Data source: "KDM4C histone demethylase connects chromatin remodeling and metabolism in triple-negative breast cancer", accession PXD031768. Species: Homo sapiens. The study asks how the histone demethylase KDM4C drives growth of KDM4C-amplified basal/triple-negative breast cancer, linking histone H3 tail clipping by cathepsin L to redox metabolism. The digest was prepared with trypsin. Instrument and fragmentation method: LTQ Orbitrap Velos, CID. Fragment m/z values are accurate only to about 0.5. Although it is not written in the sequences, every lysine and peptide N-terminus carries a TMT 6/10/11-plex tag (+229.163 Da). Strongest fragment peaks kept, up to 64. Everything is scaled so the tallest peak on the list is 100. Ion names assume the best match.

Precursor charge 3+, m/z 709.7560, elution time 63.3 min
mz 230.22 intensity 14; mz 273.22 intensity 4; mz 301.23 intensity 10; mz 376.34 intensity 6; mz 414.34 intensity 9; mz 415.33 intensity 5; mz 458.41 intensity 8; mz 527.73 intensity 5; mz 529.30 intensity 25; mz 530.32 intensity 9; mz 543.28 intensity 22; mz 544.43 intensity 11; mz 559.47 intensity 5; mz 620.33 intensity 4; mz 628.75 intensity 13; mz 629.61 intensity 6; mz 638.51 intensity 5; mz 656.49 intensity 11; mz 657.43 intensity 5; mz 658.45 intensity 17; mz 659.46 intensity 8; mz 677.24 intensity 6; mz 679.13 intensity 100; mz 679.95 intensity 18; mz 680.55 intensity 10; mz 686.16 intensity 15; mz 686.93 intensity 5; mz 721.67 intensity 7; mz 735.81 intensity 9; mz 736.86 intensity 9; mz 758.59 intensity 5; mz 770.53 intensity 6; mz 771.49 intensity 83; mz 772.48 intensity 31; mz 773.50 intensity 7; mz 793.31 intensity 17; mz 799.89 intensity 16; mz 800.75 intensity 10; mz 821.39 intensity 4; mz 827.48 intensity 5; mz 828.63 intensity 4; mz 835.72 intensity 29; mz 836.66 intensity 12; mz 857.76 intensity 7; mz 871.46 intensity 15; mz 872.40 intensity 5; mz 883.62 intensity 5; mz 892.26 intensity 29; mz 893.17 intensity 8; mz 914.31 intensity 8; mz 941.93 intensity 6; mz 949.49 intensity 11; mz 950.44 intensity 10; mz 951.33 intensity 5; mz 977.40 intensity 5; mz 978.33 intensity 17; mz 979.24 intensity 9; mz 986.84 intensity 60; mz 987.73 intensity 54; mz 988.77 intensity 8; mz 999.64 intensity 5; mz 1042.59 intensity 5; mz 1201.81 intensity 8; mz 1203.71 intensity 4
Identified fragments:
mz,ion
458.41,y4
529.30,y5 +A
658.45,y6 +E
871.46,y8 +NV
999.64,y9 +Q
679.13,y10²⁺ +K
736.86,y11²⁺ +D
793.31,y12²⁺ +I
857.76,y13²⁺ +E
914.31,y14²⁺ +L
301.23,b1 +A
414.34,b2 +L
543.28,b3 +E
656.49,b4 +I
771.49,b5 +D
628.75,b7²⁺ +KQ
686.16,b8²⁺ +N
735.81,b9²⁺ +V
799.89,b10²⁺ +E
835.72,b11²⁺ +A
892.26,b12²⁺ +L
941.93,b13²⁺ +V
977.40,b14²⁺ +A
638.51,b4-H2O
273.22,a1
530.32,y5 isotope
657.43,b4 isotope
659.46,y6 isotope
772.48,b5 isotope
872.40,y8 isotope
Interpretation: ALEIDKQNVEALVAR
Estimated probability: 99%
Alternative assignments: nothing close
PTMs: only the fixed ones | Error: -0.2 ppm | Explained intensity: 60% | Backbone bonds with an ion: 14 of 14